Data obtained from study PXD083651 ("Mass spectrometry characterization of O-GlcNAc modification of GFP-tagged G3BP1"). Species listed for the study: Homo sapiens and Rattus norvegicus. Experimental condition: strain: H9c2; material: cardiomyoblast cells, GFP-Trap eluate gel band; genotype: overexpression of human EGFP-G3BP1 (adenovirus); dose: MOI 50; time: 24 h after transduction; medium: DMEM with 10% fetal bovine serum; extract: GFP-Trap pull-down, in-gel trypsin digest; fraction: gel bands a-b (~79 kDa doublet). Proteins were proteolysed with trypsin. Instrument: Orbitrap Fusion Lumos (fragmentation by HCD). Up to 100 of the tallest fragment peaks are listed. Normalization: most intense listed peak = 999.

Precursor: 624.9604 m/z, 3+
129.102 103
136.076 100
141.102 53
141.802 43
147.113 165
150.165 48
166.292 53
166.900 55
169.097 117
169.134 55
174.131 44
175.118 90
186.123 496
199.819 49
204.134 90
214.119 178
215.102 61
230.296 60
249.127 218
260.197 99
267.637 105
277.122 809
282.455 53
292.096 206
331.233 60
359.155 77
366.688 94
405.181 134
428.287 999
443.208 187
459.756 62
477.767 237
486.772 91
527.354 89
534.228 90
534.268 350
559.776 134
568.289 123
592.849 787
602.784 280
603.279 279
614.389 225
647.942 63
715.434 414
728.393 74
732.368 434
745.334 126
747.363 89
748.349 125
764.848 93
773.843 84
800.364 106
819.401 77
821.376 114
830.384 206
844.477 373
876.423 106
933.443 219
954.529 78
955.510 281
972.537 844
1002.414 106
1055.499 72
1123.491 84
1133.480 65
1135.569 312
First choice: NVLGHM(diox)QQGGSPTPFDR
Certainty: 85%
Precursor mass error: +0.5 ppm; Matched intensity: 23%; Bond coverage: 9 of 16; Observed mass: 1871.859 Da; Order taken from the database: N1-V2, H5-Q8, P12-T13, P14-D16
Assignments:
y1 175.118
a2 186.123
b2 214.119
y4++ 267.637
y6++ 366.688
y4 534.268
y6 732.368
y13++ 745.334
y14++ 773.843
y7 819.401
y15-H2O++ 821.376
y15++ 830.384
y8 876.423
y9 933.443
b11-H2O 1123.491